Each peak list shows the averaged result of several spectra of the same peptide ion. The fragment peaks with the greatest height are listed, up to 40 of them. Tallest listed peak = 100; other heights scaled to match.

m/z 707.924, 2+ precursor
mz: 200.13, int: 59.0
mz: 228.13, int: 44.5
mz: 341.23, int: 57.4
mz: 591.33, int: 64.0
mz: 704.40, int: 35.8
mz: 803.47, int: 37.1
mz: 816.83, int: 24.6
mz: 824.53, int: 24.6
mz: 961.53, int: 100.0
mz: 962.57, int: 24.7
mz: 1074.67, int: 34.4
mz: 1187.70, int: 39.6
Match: NILISAVLPTAFR
Chance of being right: 99%
Could also be: none close
Modified residues: none
Molecular formula: C66H111N17O17
Monoisotopic mass: 1413.8344 Da
Intensity explained: 74%
Order taken from the database: N1-I2, S5-A6, P9-R13
Labelled peaks:
m/z 961.53: y(9)
m/z 591.33: y(5)
m/z 200.13: a(2)
m/z 228.13: b(2)
m/z 1187.70: y(11)
m/z 803.47: y(7)
m/z 704.40: y(6)
m/z 824.53: b(8)

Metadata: Source species: Rattus norvegicus. Fragmentation by CID.